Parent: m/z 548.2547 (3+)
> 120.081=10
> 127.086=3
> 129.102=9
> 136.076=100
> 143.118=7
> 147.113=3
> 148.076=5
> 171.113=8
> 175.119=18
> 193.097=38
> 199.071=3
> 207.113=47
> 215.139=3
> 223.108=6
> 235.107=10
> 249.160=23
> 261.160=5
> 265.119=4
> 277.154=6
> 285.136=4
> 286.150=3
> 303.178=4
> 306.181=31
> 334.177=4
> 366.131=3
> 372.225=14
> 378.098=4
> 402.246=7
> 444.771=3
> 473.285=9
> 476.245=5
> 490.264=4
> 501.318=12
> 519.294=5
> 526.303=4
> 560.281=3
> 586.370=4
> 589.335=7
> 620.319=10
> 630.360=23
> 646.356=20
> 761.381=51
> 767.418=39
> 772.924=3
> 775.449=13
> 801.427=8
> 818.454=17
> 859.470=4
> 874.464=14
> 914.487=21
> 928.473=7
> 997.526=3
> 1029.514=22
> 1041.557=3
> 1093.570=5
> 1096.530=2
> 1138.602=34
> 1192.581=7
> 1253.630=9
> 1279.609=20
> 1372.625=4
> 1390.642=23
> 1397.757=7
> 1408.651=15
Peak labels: {"y1": 175.12, "y2": 303.18, "y3": 402.25, "y4": 501.32, "y5": 630.36, "y6": 767.42, "y7": 914.49, "y8": 1029.51, "y9": 1192.58, "y10": 1279.61, "y11": 1408.65, "b2": 235.11, "y2-17": 286.15, "y11-18": 1390.64, "a2": 207.11, "int FH": 285.14, "int SYD": 366.13, "immonium F": 120.08, "immonium Y": 136.08}
Peptide candidates:
* AYESYDFHEVVQR [0.99]
PTMs: none | Theoretical neutral mass: 1641.7423 Da | Intensity explained: 47% | Backbone bonds with an ion: 11 of 12 | From protein: Isoleucine--tRNA ligase (ileS, A0A7H8U9I7) | Residues: 702-714 | Measured neutral mass: 1641.742 Da | Stretches of unproven order: A1-Y2

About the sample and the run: Sample species: Enterobacter cloacae. The study tests whether the membrane-permeabilizing enhancer NV716 lets oxadiazolone (OX) and cyclipostin/cyclophostin (CyC) inhibitors act on Enterobacter cloacae. It identifies their protein targets by click-chemistry activity-based protein profiling. Cultures were treated with alkyne probes iBPyneOX or CyC32yne plus NV716, or DMSO plus NV716 as the control. Biotin-clicked proteins were enriched on streptavidin and compared by label-free quantification. Peptides were generated by digestion with trypsin. The instrument was Q Exactive Plus. Fragments with a clear isotope pattern were recalculated as singly charged ions.